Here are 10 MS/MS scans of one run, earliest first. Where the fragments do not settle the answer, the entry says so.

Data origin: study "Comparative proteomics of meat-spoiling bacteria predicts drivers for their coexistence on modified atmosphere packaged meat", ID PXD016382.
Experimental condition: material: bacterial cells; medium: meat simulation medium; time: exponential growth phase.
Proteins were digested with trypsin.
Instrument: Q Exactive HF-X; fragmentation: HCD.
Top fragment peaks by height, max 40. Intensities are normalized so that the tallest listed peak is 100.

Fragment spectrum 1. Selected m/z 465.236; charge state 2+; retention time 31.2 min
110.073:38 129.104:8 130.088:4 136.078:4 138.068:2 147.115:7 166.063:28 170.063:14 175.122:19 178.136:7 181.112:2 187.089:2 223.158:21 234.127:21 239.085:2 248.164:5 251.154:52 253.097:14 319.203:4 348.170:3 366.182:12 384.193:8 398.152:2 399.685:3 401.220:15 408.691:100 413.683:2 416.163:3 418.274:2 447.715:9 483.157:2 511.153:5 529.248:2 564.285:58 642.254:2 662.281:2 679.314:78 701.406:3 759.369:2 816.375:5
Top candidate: LHDYPER (secure, 99%)
Bond coverage: 5 of 6
Protein match: Antibiotic biosynthesis monooxygenase (CKN69_08205, A0A2R7ZZA3)
Specificity: one end was not made by the enzyme
Annotated peaks: y(6)²⁺ 408.691, y(5) 679.314, y(4) 564.285, b(2) 251.154, imm H 110.073, a(2) 223.158, y(1) 175.122, y(3) 401.220, internal-HD 253.097, b(3) 366.182, y(3)-NH3 384.193, y(6) 816.375, imm Y 136.078, internal-HDY 416.163, b(3)-H2O 348.170, y(6)-H2O²⁺ 399.685, b(4) 529.248, y(5)-NH3 662.281

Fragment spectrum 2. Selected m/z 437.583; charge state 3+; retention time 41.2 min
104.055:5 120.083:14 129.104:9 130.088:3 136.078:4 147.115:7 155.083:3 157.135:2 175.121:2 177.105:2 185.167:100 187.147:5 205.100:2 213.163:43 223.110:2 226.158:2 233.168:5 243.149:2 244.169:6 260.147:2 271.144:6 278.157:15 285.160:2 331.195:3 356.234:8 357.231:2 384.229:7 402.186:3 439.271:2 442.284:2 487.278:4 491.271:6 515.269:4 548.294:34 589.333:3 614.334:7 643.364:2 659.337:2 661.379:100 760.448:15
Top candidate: not identified

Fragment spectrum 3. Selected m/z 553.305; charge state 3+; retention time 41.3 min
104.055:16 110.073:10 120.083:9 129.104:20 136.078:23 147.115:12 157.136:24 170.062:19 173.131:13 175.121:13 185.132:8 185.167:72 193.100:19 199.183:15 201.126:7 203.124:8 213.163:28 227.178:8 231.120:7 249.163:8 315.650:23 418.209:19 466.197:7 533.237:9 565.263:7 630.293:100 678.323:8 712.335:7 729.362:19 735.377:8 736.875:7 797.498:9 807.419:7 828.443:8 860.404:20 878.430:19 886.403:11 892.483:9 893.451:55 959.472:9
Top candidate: QKNTIIVMVPDNER picked at isotope +1 (secure, 99%)
Bond coverage: 7 of 13
Protein match: Transcription-repair-coupling factor (mfd, A0AAW8R9C1)
Annotated peaks: y(5) 630.293, y(5)²⁺ 315.650, y(7) 860.404, y(3) 418.209, y(6) 729.362, imm M 104.055, y(1) 175.121, b(2)-H2O²⁺ 120.083, y(8) 959.472, b(7) 797.498, y(4) 533.237, y(6)-NH3 712.335

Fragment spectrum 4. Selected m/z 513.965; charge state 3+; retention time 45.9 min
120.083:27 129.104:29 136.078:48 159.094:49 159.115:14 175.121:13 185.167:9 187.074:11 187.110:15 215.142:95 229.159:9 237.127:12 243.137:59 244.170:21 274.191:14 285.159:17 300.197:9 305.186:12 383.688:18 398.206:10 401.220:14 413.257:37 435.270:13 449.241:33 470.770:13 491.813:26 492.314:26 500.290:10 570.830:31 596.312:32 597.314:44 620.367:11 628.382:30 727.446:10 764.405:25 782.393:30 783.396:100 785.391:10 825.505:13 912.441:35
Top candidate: EGLVSIDPTGKLPGR picked at isotope +1 (probable, 90%)
Bond coverage: 6 of 14
Annotated peaks: y(8)²⁺ 413.257, y(11)²⁺ 570.830, y(9)²⁺ 470.770, y(1) 175.121, y(8) 825.505, y(12)²⁺ 620.367, b(2) 187.074

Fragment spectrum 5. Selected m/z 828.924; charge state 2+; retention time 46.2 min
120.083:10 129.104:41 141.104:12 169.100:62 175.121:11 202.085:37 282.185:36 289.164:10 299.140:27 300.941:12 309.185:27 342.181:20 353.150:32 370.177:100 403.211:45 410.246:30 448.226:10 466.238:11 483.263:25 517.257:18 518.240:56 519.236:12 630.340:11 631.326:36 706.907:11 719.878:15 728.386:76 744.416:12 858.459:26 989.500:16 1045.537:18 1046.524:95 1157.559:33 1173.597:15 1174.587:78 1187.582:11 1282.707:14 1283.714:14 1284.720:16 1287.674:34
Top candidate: SNPAIQGMNIIN[+0.9840]NNR (probable, 95%)
Bond coverage: 13 of 14
Annotated peaks: b(4) 370.177, y(9) 1046.524, y(10) 1174.587, y(13)²⁺ 728.386, internal-PA 169.100, y(4) 518.240, y(3) 403.211, b(2) 202.085, internal-PAI 282.185, y(5) 631.326, y(11) 1287.674, y(10)-NH3 1157.559, b(4)-NH3 353.150, internal-PAIQ 410.246, b(3) 299.140, y(7) 858.459, b(5) 483.263, a(4) 342.181, y(8) 989.500, y(13)-NH3²⁺ 719.878, internal-PA-CO 141.104, y(6) 744.416, b(5)-NH3 466.238, y(1) 175.121, y(2) 289.164

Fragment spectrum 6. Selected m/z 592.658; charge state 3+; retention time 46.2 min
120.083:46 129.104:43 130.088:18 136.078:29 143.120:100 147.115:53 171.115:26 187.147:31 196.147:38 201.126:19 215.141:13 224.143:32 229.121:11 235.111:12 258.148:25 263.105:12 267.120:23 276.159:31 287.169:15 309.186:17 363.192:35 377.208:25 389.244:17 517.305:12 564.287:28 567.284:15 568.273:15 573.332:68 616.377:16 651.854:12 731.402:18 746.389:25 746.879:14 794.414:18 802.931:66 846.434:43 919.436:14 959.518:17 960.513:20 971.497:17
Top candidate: GLLDRYQENLPVTEK picked at isotope +1 (secure, 99%)
Bond coverage: 6 of 14
Annotated peaks: a(2) 143.120, y(5) 573.332, y(13)²⁺ 802.931, y(1) 147.115, y(1)-H2O 129.104, y(2) 276.159, imm Y 136.078, b(2) 171.115, y(3) 377.208, y(12)²⁺ 746.389, y(2)-H2O 258.148, internal-VT 201.126, y(1)-NH3 130.088, y(13)-NH3²⁺ 794.414, y(5)²⁺ 287.169, internal-LD 229.121

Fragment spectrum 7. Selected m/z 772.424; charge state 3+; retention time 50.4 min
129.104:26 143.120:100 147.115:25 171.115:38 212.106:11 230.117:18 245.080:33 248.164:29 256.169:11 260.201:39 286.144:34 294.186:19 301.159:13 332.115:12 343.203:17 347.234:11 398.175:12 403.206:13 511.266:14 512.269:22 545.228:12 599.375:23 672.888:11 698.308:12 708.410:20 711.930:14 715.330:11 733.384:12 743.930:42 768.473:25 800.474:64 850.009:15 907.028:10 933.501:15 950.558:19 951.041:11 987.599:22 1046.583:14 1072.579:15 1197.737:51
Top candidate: GIDESNVLAAM[+15.9949]PIGIKDNIVTK picked at isotope +1 (secure, 99%)
Bond coverage: 13 of 21
Protein match: Glutamyl-tRNA(Gln) amidotransferase subunit A (gatA, A0A5F0MIG2)
Annotated peaks: a(2) 143.120, y(15)²⁺ 800.474, y(11) 1197.737, y(14)²⁺ 743.930, b(2) 171.115, b(3) 286.144, internal-DE 245.080, y(2) 248.164, y(1)-H2O 129.104, y(15)-CH4SO²⁺ 768.473, y(1) 147.115, y(11)²⁺ 599.375, y(9) 987.599, y(13)²⁺ 708.410, y(16)²⁺ 850.009, y(20)²⁺ 1072.579, y(14)-CH4SO²⁺ 711.930, internal-LAAM[+15.9949] 403.206, internal-DES 332.115, b(7)-NH3 698.308, internal-LAA 256.169, y(12)²⁺ 672.888, y(3) 347.234, b(7) 715.330, y(17)²⁺ 907.028

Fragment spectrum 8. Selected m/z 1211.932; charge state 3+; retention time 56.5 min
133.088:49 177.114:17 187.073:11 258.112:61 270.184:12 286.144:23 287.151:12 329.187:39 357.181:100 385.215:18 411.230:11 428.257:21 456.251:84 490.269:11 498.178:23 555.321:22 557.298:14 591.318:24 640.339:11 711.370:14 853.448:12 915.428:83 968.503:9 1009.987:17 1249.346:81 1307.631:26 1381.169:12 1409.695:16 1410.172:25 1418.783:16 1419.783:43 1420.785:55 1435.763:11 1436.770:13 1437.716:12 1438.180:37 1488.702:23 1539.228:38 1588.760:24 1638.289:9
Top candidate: ADAVVVTTGGFGAN[+0.9840]MEMISETNPELKDYVTTNQK picked at isotope +2 (uncertain, 55%) / ADAVVVTTGGFGANMEMISETN[+0.9840]PELKDYVTTNQK picked at isotope +2 (outside chance, 35%)
Annotated peaks (best match): b(4) 357.181, b(5) 456.251, b(3) 258.112, a(4) 329.187, y(28)²⁺ 1539.228, y(26)²⁺ 1438.180, y(23)²⁺ 1307.631, y(5) 591.318, y(29)²⁺ 1588.760, y(27)²⁺ 1488.702, internal-DAV 286.144, b(6) 555.321, a(5) 428.257, internal-DAVV 385.215, y(12)+i 1436.770, y(7) 853.448, internal-AVV 270.184, y(12) 1435.763, y(4) 490.269, b(2) 187.073, y(30)²⁺ 1638.289

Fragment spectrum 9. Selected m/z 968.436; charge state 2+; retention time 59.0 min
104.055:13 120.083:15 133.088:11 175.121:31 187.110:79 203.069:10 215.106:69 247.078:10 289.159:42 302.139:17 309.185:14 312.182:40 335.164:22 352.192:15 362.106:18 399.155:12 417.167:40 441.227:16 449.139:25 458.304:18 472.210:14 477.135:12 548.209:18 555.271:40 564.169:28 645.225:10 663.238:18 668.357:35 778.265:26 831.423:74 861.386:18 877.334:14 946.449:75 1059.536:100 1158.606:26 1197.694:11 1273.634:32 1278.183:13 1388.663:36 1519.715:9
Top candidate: DVSDMDDVLDYLNEHR (secure, 99%)
Bond coverage: 14 of 15
Protein match: Alkaline phosphatase (CKN69_12880, A0A2R8A1R6)
Specificity: one end was not made by the enzyme
Annotated peaks: y(8) 1059.536, a(2) 187.110, y(7) 946.449, y(6) 831.423, b(2) 215.106, y(2) 312.182, y(4) 555.271, b(4) 417.167, y(11) 1388.663, y(5) 668.357, y(10) 1273.634, y(1) 175.121, y(9) 1158.606, b(7) 778.265, internal-SDMD 449.139, b(6) 663.238, b(5) 548.209, y(14)²⁺ 861.386, internal-DMD 362.106, b(3) 302.139, y(3) 441.227, b(8) 877.334, imm M 104.055, b(4)-H2O 399.155, internal-DMDD 477.135, b(6)-H2O 645.225, internal-DM 247.078, internal-SD 203.069, y(12) 1519.715

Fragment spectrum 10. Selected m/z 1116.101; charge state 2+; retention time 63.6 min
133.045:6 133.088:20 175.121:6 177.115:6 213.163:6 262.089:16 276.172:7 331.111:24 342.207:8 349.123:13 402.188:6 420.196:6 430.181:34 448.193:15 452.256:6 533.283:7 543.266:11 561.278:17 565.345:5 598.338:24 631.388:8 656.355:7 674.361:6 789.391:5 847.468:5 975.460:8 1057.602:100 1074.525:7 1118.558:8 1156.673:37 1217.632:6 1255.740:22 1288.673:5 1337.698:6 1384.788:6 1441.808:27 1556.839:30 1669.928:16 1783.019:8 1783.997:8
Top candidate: C[+57.0215]TSVLLDGEVVPLTDELLTR picked at isotope +1 (secure, 99%)
Bond coverage: 14 of 19
Annotated peaks: y(9) 1057.602, y(10) 1156.673, b(4)-H2O 430.181, y(14) 1556.839, y(13) 1441.808, b(3)-H2O 331.111, y(11) 1255.740, b(5) 561.278, y(15) 1669.928, b(2) 262.089, b(4) 448.193, b(3) 349.123, b(5)-H2O 543.266, y(16) 1783.019, y(5) 631.388, internal-LLD 342.207, b(9) 975.460, a(5) 533.283, y(2) 276.172, b(6)-H2O 656.355, b(10) 1074.525, y(1) 175.121, a(4) 420.196, internal-VL 213.163, y(12) 1384.788, a(1) 133.045, b(6) 674.361, b(7) 789.391, y(7) 847.468